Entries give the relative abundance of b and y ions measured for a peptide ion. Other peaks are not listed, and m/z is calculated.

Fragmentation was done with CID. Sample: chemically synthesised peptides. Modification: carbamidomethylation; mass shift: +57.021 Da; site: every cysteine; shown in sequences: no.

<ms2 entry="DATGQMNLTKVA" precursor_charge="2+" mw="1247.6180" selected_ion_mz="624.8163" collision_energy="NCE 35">
<moz>189.123 288.119 317.218 418.266 473.199 531.350 531.784 567.303 580.292 604.240 645.393 718.282 776.433 831.367 932.414 961.514 1060.509 1062.561</moz>
<int>4 2 7 7 5 83 12 10 100 6 4 4 3 12 28 4 46 3</int>
<ann>"y2" "b3" "y3" "y4" "b5" "y5" "y10++" "y11++" "b11++" "b6" "y6" "b7" "y7" "b8" "b9" "y9" "b10" "y10"</ann>
</ms2>

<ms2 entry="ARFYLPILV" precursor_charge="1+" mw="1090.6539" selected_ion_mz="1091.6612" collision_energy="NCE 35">
<moz>375.214 441.307 538.277 554.391 651.361 861.498 974.582 1020.624</moz>
<int>8 38 33 8 67 46 100 4</int>
<ann>"b3" "y4" "b4" "y5" "b5" "b7" "b8" "y8"</ann>
</ms2>

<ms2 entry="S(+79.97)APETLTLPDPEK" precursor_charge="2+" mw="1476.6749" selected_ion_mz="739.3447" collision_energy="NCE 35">
<moz>239.043 373.208 400.213 488.235 566.186 585.288 620.327 655.846 679.270 698.372 780.318 799.420 893.402 912.504 1013.551 1105.481 1142.594 1239.647 1331.577</moz>
<int>1 11 8 2 4 55 100 2 3 33 2 35 3 15 9 3 6 2 2</int>
<ann>"b2" "y3" "y7++" "y4" "b5" "y5" "y11++" "y12++" "b6" "y6" "b7" "y7" "b8" "y8" "y9" "b10" "y10" "y11" "b12"</ann>
</ms2>

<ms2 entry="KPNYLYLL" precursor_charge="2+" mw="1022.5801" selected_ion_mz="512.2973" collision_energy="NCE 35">
<moz>226.155 245.186 390.208 408.249 446.750 503.261 521.333 616.345 684.397 779.409 798.440 892.493</moz>
<int>1 17 9 6 57 23 2 10 1 55 2 100</int>
<ann>"b2" "y2" "b6++" "y3" "b7++" "b4" "y4" "b5" "y5" "b6" "y6" "b7"</ann>
</ms2>

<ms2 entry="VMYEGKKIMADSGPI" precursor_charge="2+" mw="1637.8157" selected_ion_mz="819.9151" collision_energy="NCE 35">
<moz>229.155 286.176 373.208 394.180 488.235 523.222 540.783 558.808 559.272 576.301 580.244 623.329 633.815 677.331 690.313 704.861 705.841 708.339 754.368 770.381 803.397 836.433 931.492 949.518 1059.587 1080.558 1116.608 1151.595 1245.651 1266.622 1353.654 1408.714 1410.676</moz>
<int>2 4 10 4 7 6 3 2 11 3 2 4 25 4 16 49 100 7 21 14 10 8 24 20 4 24 19 20 5 33 6 7 47</int>
<ann>"y2" "y3" "y4" "b3" "y5" "b4" "b9++" "y11++" "y6" "b10++" "b5" "y12++" "b11++" "b12++" "y7" "y13++" "b13++" "b6" "b14++" "y14++" "y8" "b7" "y9" "b8" "y10" "b9" "y11" "b10" "y12" "b11" "b12" "y13" "b13"</ann>
</ms2>

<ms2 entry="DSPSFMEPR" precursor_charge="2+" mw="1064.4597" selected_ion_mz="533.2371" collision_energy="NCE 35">
<moz>175.119 203.066 272.172 401.214 432.208 475.724 665.260 679.323 766.355 794.303 863.408</moz>
<int>1 1 13 7 100 1 3 4 2 4 7</int>
<ann>"y1" "b2" "y2" "y3" "y7++" "y8++" "b6" "y5" "y6" "b7" "y7"</ann>
</ms2>

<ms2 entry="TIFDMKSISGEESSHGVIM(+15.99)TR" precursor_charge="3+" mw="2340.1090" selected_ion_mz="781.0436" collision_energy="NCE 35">
<moz>276.167 346.692 362.207 368.689 412.205 415.221 423.202 458.737 477.234 502.253 512.263 536.286 566.774 608.275 635.354 659.806 692.376 703.322 713.332 736.370 756.848 759.865 803.380 823.402 825.377 829.435 853.888 867.428 903.422 916.467 932.948 936.486 959.964 990.462 1003.499 1023.518 1033.482 1063.996 1080.539 1084.006 1120.538 1132.542 1209.582 1261.584 1318.606 1338.625 1405.638 1512.689</moz>
<int>1 1 1 2 2 8 5 12 11 9 2 11 6 8 9 10 30 39 6 13 7 100 48 6 12 11 10 40 9 7 46 6 8 28 6 7 6 78 3 9 1 5 3 2 5 2 1 2</int>
<ann>"y2" "y6++" "b3" "b6++" "b7++" "y7++" "y3" "y8++" "b4" "y9++" "b9++" "y4" "y10++" "b5" "y5" "y12++" "y6" "y13++" "b13++" "b6" "b14++" "y14++" "y15++" "b7" "b15++" "y7" "b16++" "y16++" "b17++" "y8" "y17++" "b8" "b18++" "y18++" "y9" "b9" "b19++" "y19++" "b10" "b20++" "y20++" "y10" "b11" "y11" "y12" "b12" "y13" "b14"</ann>
</ms2>

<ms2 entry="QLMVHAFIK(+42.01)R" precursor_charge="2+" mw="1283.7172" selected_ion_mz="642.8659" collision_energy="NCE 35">
<moz>242.150 345.224 373.190 407.240 456.774 458.309 470.757 522.295 555.810 578.837 605.377 609.318 676.414 680.355 813.473 827.423 912.541 940.507 1043.582 1110.613 1156.666</moz>
<int>6 2 2 12 2 3 1 4 3 15 12 3 6 2 4 2 2 1 16 2 100</int>
<ann>"b2" "y2" "b3" "y6++" "y7++" "y3" "b8++" "y8++" "b9++" "y9++" "y4" "b5" "y5" "b6" "y6" "b7" "y7" "b8" "y8" "b9" "y9"</ann>
</ms2>

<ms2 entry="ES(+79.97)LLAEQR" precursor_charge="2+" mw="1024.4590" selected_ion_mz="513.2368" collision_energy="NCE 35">
<moz>175.119 252.132 297.048 303.178 308.674 365.216 410.132 432.220 448.716 503.257 523.216 594.253 616.341 723.296 729.425 851.355 896.424</moz>
<int>10 1 1 40 2 2 4 64 6 100 3 3 20 2 4 2 1</int>
<ann>"y1" "y4++" "b2" "y2" "y5++" "y6++" "b3" "y3" "y7++" "y4" "b4" "b5" "y5" "b6" "y6" "b7" "y7"</ann>
</ms2>

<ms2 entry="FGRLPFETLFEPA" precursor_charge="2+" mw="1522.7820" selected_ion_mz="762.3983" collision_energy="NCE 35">
<moz>316.150 361.198 463.219 474.282 531.293 576.303 604.827 660.353 669.348 677.350 717.874 718.404 847.446 948.494 1050.514 1061.578 1163.598 1208.646 1319.699 1337.689</moz>
<int>3 2 3 7 5 3 10 14 77 7 9 13 15 8 5 21 2 25 1 100</int>
<ann>"y3" "b3" "y4" "b4" "b9++" "y5" "b10++" "y11++" "b11++" "y6" "b12++" "b6" "b7" "b8" "y9" "b9" "y10" "b10" "y11" "b11"</ann>
</ms2>